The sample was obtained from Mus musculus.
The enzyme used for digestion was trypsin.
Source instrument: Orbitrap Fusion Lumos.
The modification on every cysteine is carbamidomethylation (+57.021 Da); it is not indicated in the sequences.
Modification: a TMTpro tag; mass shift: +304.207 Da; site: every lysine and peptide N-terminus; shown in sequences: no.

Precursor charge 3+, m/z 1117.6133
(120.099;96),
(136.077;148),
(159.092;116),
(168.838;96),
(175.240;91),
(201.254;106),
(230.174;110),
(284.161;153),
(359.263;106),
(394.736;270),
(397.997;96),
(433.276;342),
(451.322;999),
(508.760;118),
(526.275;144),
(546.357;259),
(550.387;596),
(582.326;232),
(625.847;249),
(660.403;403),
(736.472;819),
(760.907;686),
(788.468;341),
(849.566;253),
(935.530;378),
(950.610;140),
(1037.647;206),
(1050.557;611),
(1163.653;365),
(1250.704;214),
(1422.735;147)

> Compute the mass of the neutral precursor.
3349.818 Da, the result of (m/z minus 1.00728) times 3.

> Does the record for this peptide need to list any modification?
No, none to report.

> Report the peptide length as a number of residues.
Residue count: 24.

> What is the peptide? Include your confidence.
1) QINQFDLSGNVITSSEYLSTLWVK | high

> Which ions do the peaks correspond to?
136.077 (imm(Y)), 159.092 (imm(W)), 433.276 (b1), 451.322 (y1), 546.357 (b2), 550.387 (y2), 660.403 (b3), 736.472 (y3), 788.468 (b4), 849.566 (y4), 935.530 (b5), 950.610 (y5), 1037.647 (y6), 1050.557 (b6), 1163.653 (b7)